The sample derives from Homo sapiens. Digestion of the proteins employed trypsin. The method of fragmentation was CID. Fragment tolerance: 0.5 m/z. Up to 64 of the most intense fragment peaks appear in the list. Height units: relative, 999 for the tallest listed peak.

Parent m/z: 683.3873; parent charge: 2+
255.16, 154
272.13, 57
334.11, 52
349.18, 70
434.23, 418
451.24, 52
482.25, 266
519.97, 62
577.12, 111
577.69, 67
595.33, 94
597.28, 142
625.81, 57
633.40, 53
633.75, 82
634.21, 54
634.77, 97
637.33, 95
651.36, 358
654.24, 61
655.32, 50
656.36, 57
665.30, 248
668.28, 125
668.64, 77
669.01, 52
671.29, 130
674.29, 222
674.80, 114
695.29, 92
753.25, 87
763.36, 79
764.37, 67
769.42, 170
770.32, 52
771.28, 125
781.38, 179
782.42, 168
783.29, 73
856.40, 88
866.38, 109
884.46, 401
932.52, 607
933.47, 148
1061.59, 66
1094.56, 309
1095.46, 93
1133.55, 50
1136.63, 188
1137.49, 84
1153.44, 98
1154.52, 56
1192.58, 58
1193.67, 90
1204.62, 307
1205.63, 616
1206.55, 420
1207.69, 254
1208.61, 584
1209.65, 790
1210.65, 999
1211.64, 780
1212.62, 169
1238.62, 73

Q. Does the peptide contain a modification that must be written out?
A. Reportable modification: yes; a TMTpro tag on the N-terminus.

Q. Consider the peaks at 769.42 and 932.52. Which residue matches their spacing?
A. The interval measures 163.10 and matches tyrosine (Y), residue mass 163.06.

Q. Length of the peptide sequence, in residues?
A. Length: 9 residues.

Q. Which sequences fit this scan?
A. (+304.21)-EYSSLPLPR
Match confidence: almost certain, 99%

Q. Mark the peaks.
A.
932.52  y8
434.23  b1
884.46  b5
1094.56  b7
482.25  y4
665.30  y6-NH3
674.29  prec-H2O++
769.42  y7
255.16  y2-NH3
933.47  y8 isotope
597.28  b2
771.28  b4
866.38  b5-H2O
595.33  y5
1095.46  b7 isotope
856.40  a5
753.25  b4-H2O
272.13  y2
656.36  a3
770.32  y7 isotope

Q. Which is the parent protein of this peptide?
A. Inositol 1,4,5-triphosphate receptor associated 2 (IRAG2, Q12912), residues 81 to 89.

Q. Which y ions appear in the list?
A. y2, y4, y5, y7 and y8.